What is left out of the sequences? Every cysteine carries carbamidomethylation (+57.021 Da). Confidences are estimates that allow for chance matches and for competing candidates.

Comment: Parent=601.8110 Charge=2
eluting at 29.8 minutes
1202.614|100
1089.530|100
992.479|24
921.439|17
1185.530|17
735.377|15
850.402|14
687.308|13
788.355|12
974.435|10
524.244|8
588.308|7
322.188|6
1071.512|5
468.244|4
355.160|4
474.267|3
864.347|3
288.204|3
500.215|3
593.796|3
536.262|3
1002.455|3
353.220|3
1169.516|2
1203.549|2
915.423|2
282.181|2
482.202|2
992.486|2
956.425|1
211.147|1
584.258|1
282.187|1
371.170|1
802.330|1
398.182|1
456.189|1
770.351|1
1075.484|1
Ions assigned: 288.204 -> y2 +LR, 474.267 -> y4 +GE, 588.308 -> y5 +N, 735.377 -> y6 +F, 850.402 -> y7 +D, 921.439 -> y8 +A, 992.479 -> y9 +A, 1089.530 -> y10 +P, 211.147 -> b2 +LP, 282.181 -> b3 +A, 353.220 -> b4 +A, 468.244 -> b5 +D, 915.423 -> b9, 1071.512 -> y10-H2O, 536.262 -> y10-H2O^2, 1202.614 -> precursor, 355.160 -> int. PAAD
Peptide: LPAADFNGELR
Assignment confidence: near certain
Modified residues: none
Theoretical neutral mass: 1201.6091 Da
Precursor error: -1.4 ppm
Bond coverage: 8 of 10
Protein: Alpha2 macroglobulin domain-containing extracellular protein (CCNA_03686, A0A0H3CDR9)
Order not fixed by the main ion series: G8-E9, L10-R11
Looks chimeric with: QTWTYSDFR, 2+, precursor 602.27. Ions: 322.188 -> y2, 524.244 -> y4, 687.308 -> y5, 788.355 -> y6, 974.435 -> y7, 1075.484 -> y8

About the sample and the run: The sample is from Caulobacter vibrioides NA1000. Sample details: strain: NA1000; medium: PYE. Proteins were digested with trypsin. Instrument = timsTOF Pro.